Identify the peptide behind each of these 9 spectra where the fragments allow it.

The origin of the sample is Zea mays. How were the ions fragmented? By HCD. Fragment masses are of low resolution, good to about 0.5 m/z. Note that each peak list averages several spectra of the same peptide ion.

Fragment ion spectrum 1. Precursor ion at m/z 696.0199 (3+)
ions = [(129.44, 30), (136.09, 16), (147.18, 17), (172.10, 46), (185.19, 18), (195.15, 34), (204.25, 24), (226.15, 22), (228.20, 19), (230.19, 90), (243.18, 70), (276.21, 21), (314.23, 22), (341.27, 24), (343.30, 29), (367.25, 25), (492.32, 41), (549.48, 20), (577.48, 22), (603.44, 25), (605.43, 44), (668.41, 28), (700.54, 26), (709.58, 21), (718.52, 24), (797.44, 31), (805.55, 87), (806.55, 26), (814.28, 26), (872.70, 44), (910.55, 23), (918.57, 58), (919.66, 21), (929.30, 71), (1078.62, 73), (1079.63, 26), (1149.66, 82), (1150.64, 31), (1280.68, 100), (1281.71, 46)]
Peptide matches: {"TQLVQVHPSSVLEGDEYGK": "99%"}
Labelled peaks:
| m/z | ion |
|---|---|
| 1280.68 | y12 |
| 230.19 | b2 |
| 929.30 | y17^2+ |
| 1281.71 | y12 iso1 |
| 872.70 | y16^2+ |
| 797.44 | y7 |
| 343.30 | b3 |
| 668.41 | y6 |
| 700.54 | y13-H2O^2+ |
| 367.25 | y3 |
| 204.25 | y2 |
| 910.55 | y8 |
| 709.58 | y13^2+ |
| 147.18 | y1 |
| 136.09 | imm Y |

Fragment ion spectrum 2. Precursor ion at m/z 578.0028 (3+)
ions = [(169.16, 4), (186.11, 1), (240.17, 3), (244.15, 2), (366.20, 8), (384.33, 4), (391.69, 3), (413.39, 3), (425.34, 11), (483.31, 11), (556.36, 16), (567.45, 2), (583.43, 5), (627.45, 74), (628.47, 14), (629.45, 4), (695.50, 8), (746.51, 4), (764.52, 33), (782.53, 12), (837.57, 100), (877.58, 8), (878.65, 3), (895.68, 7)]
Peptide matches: {"VPQGTVISIPIAMLHR": "90%"}
Labelled peaks:
| m/z | ion |
|---|---|
| 837.57 | y7 |
| 627.45 | y5 |
| 764.52 | b8-H2O |
| 556.36 | y4 |
| 628.47 | y5 iso1 |
| 782.53 | b8 |
| 483.31 | b5 |
| 425.34 | y3 |
| 877.58 | b9-H2O |
| 695.50 | b7 |
| 895.68 | b9 |
| 169.16 | a2 |
| 384.33 | y10^3+ |
| 391.69 | b8^2+ |
| 878.65 | b9-H2O iso1 |

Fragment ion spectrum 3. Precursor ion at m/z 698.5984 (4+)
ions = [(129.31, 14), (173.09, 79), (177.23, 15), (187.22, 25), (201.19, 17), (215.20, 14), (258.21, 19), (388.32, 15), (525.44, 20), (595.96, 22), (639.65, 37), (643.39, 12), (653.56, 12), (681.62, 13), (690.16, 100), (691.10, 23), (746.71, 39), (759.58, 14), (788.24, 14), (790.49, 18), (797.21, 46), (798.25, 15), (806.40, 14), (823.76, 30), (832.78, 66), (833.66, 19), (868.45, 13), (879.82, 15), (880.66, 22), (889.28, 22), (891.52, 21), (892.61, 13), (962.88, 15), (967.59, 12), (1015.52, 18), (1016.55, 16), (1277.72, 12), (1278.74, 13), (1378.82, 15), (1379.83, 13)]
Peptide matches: {"SLGFDTSC[Carbamidomethyl]FLATITSGELTHQHLQK": "99%"}
Labelled peaks:
| m/z | ion |
|---|---|
| 690.16 | y12^2+ |
| 173.09 | a2 |
| 832.78 | y15^2+ |
| 797.21 | y14^2+ |
| 746.71 | y13^2+ |
| 639.65 | y11^2+ |
| 823.76 | y15-H2O^2+ |
| 595.96 | y10^2+ |
| 889.28 | y16^2+ |
| 891.52 | y7 |
| 525.44 | y4 |
| 258.21 | b3 |
| 1015.52 | b9 |
| 790.49 | y6 |
| 201.19 | b2 |
| 388.32 | y3 |
| 962.88 | y17^2+ |
| 1378.82 | y12 |
| 892.61 | y7 iso1 |
| 868.45 | b8 |
| 1379.83 | y12 iso1 |
| 653.56 | y5 |
| 1277.72 | y11 |

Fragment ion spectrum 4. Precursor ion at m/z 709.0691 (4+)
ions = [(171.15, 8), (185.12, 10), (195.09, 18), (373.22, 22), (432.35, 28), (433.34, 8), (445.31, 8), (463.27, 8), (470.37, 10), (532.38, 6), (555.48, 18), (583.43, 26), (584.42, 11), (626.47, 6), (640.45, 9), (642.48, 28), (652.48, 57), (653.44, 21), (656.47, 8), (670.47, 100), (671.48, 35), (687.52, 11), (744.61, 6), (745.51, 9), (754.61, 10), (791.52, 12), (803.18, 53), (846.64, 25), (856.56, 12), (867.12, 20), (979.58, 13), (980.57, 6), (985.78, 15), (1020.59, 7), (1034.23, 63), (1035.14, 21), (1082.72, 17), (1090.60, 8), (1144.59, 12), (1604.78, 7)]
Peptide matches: {"RSEPLSPPDYSPSFESEHDEDERK": "99%"}
Labelled peaks:
| m/z | ion |
|---|---|
| 670.47 | b6 |
| 1034.23 | y17^2+ |
| 652.48 | b6-H2O |
| 803.18 | y13^2+ |
| 671.48 | b6 iso1 |
| 642.48 | a6 |
| 432.35 | y3 |
| 583.43 | b5 |
| 846.64 | y14^2+ or b8-H2O |
| 373.22 | b3 |
| 555.48 | a5 |
| 1082.72 | y18^2+ |
| 985.78 | y16^2+ |
| 979.58 | b9 |
| 791.52 | y6 |
| 1144.59 | y9 |
| 584.42 | b5 iso1 |
| 470.37 | b4 |
| 754.61 | y12^2+ |
| 433.34 | y3 iso1 |
| 1604.78 | y13 |
| 980.57 | b9 iso1 |

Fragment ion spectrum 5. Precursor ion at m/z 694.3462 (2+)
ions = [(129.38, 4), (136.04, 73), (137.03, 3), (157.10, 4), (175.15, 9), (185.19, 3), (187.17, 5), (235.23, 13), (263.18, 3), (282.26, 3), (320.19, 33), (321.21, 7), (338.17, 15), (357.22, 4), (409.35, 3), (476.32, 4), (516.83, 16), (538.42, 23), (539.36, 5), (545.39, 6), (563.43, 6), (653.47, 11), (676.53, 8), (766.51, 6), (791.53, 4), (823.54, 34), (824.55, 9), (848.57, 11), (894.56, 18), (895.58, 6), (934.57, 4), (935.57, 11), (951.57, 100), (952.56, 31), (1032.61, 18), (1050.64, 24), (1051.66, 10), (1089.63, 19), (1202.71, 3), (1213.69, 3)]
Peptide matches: {"SSYVGAGLDSLYR": "99%"}
Labelled peaks:
| m/z | ion |
|---|---|
| 951.57 | y9 |
| 136.04 | imm Y |
| 823.54 | y7 |
| 320.19 | b3-H2O or y2-H2O |
| 952.56 | y9 iso1 |
| 1050.64 | y10 or b11 |
| 538.42 | y4 |
| 1032.61 | b11-H2O or y10-H2O |
| 894.56 | y8 |
| 516.83 | y10-H2O^2+ |
| 338.17 | b3 or y2 |
| 653.47 | y5 |
| 175.15 | b2 or y1 |
| 824.55 | y7 iso1 |
| 766.51 | y6 |
| 895.58 | y8 iso1 |
| 539.36 | y4 iso1 |
| 157.10 | b2-H2O |
| 476.32 | b5-H2O |
| 934.57 | y9-NH3 |
| 409.35 | a4 |

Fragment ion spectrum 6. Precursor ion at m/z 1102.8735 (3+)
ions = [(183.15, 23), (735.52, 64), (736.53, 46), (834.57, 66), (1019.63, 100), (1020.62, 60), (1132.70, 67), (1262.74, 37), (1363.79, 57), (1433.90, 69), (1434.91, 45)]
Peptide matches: {"SGEYM[Oxidation]THAPLGSLNSVGGVATEINAVNYVSPR": "60%", "anything else": "40%"}
Labelled peaks:
| m/z | ion |
|---|---|
| 1019.63 | y9 |
| 1433.90 | y13 |
| 1132.70 | y10 |
| 834.57 | y7 |
| 735.52 | y6 |
| 1020.62 | y9 iso1 |
| 1434.91 | y13 iso1 |

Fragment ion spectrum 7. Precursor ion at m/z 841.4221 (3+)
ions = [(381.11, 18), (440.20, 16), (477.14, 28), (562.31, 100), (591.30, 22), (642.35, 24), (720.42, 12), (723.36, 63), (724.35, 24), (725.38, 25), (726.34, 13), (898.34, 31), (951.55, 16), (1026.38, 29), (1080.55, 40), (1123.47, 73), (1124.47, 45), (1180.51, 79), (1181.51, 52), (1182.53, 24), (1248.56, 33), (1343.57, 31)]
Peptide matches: {"TLGAELGVPIEVYGPEATM[Oxidation]TGIC[Carbamidomethyl]K": "90%"}
Labelled peaks:
| m/z | ion |
|---|---|
| 562.31 | y10^2+ |
| 1180.51 | y11 |
| 1123.47 | y10 |
| 723.36 | b8-H2O |
| 1181.51 | y11 iso1 |
| 1124.47 | y10 iso1 |
| 1080.55 | b11 |
| 1343.57 | y12 |
| 1026.38 | y9 |
| 477.14 | y4 |
| 725.38 | y6 |
| 724.35 | b8-H2O iso1 |
| 642.35 | b7 |
| 951.55 | b10 |
| 726.34 | y6 iso1 |

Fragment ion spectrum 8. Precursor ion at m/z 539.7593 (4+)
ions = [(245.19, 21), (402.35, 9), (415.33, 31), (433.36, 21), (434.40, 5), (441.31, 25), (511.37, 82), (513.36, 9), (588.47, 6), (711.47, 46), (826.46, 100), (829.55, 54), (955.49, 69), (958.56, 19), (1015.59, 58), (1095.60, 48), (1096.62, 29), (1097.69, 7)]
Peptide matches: {"RPADAEADEWGEFLHLSGR": "90%"}
Labelled peaks:
| m/z | ion |
|---|---|
| 826.46 | b8 |
| 511.37 | b5 |
| 955.49 | b9 |
| 1015.59 | y9 |
| 829.55 | y7 |
| 711.47 | b7 |
| 415.33 | y7^2+ or y4-NH3 |
| 958.56 | y8 |

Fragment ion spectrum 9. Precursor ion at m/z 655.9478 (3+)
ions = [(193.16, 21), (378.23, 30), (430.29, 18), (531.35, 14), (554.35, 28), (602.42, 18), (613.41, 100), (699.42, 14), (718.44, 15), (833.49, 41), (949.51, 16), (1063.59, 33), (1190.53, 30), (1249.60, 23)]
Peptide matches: {"SAEEHYWDDGYFGYVK": "90%"}
Labelled peaks:
| m/z | ion |
|---|---|
| 613.41 | y5 |
| 833.49 | y7 |
| 1063.59 | y9 |
| 1190.53 | b10 |
| 554.35 | b5 |
| 1249.60 | y10 |
| 699.42 | b6-H2O |